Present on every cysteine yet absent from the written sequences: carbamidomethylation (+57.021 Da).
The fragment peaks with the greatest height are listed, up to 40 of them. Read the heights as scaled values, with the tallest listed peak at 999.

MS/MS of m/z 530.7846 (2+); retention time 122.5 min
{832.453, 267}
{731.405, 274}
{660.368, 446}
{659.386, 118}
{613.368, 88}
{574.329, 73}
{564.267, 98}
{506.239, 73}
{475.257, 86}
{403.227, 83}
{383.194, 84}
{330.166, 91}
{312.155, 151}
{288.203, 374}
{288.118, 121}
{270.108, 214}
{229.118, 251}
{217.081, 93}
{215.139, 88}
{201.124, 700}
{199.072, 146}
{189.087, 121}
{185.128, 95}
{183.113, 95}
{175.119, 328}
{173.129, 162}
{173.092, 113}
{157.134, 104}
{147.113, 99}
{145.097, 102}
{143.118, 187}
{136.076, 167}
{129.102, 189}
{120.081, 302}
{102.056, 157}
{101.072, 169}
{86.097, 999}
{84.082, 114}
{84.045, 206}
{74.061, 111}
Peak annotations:
175.119 → y1 +R
288.203 → y2 +L
403.227 → y3 +D
660.368 → y6 +GTV
731.405 → y7 +A
832.453 → y8 +T
229.118 → b2 +DL
330.166 → b3 +T
312.155 → b3-H2O
383.194 → b4-H2O
201.124 → a2
145.097 → internal TA-CO
173.092 → internal TA
215.139 → internal LT
74.061 → immonium T
86.097 → immonium L/I
Sequences that fit: {"DLTAGTVDLR": "99%"}
Modified residues: none; Chemical formula: C44H77N13O17; Error: -1.3 ppm; Backbone bonds with an ion: 6 of 9; Observed mass: 1059.555 Da; Order not fixed by the main ion series: D1-L2, G5-V7

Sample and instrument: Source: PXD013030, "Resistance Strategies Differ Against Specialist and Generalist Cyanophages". Sample details: organism: Synechococcus; treatment: cyanophage infection. The protease used was trypsin. Instrument used: Q Exactive. Fragmentation used: HCD.